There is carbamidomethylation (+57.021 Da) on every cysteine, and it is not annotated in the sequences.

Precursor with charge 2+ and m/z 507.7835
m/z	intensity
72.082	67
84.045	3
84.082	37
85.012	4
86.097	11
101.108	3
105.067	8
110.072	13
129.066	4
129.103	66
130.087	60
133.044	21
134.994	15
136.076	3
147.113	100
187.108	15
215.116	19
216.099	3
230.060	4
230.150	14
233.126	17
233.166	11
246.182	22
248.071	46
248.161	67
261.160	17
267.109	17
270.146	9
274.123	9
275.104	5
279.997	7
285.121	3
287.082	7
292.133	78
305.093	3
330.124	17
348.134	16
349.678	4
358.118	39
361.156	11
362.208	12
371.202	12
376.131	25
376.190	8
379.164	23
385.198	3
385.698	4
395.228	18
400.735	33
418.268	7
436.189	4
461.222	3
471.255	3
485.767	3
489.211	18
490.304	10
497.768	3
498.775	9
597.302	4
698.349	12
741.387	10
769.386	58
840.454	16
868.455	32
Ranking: {"VDRPETAVK": 0.99}
PTMs: none
Intensity explained: 48%
Protein: Acyl-CoA dehydrogenase family member 10 (Acad10, Q8K370)
Location: 231-239
Observed mass: 1013.552 Da
Order not shown by the fragments: V1-D2, P4-E5
Peak identities:
m/z 72.082: imm(V)
m/z 84.045: imm(E-H2O)
m/z 84.082: imm(K-NH3)
m/z 101.108: imm(K)
m/z 129.103: y1-H2O+
m/z 130.087: y1-NH3+
m/z 147.113: y1+
m/z 187.108: a2+
m/z 246.182: y2+
m/z 349.678: b6++
m/z 371.202: b3+
m/z 376.190: b7-H2O++
m/z 385.198: b7++
m/z 400.735: y7++
m/z 418.268: y4+
m/z 498.775: precursor-H2O++
m/z 597.302: b5+
m/z 698.349: b6+
m/z 741.387: a7+
m/z 769.386: b7+
m/z 840.454: a8+
m/z 868.455: b8+

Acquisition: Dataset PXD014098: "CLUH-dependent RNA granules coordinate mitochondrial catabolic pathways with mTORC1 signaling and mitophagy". Sample species: Mus musculus. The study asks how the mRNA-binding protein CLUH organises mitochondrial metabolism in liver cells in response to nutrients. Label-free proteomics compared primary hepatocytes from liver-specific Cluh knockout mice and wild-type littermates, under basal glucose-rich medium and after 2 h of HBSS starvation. The sample: material: primary hepatocytes; genotype: liver-specific Cluh knockout. Protease for the digest: trypsin. Precursors were fragmented using HCD; instrument: Q Exactive.